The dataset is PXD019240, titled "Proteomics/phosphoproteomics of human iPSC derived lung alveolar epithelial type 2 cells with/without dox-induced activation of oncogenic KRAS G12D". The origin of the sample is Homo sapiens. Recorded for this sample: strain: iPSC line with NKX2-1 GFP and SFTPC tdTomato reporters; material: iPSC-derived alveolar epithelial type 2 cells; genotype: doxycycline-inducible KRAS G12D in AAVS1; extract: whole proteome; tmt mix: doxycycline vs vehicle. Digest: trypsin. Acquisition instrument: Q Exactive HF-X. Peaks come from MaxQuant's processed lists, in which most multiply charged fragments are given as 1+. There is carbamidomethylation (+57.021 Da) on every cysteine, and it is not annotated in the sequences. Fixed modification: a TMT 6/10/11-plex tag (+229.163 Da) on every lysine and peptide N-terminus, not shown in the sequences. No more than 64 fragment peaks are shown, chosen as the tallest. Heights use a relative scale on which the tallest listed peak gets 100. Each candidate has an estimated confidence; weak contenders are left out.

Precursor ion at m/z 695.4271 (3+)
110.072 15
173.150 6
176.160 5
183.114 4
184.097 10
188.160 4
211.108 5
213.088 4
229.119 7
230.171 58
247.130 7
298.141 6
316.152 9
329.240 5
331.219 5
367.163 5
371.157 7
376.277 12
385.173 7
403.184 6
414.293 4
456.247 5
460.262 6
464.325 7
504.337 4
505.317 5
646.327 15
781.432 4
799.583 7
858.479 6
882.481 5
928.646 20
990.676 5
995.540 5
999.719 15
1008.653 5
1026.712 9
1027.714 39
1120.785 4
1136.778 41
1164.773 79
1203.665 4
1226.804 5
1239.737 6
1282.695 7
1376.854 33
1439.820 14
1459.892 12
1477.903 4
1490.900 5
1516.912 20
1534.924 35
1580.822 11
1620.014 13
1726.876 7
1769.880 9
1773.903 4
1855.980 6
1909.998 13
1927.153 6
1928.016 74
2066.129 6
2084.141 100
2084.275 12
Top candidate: LAISEDHVASVKK, 0.90
Formula: C85[13C]12H165N20[15N]3O26 | Intensity explained: 14% | Backbone bonds with an ion: 5 of 12 | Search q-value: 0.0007 | From protein: Echinoderm microtubule-associated protein-like 4 (EML4, Q9HC35) | Location: 52-64 | Species: Homo sapiens | Stretches of unproven order: L1-A2, I3-D6, A9-K12
Peaks accounted for:
immonium H	110.072
intact tag	230.171
y_1	376.277
b_2	414.293
b_6	858.479
y_5	990.676
b_7	995.540
y_7	1226.804
p	2084.275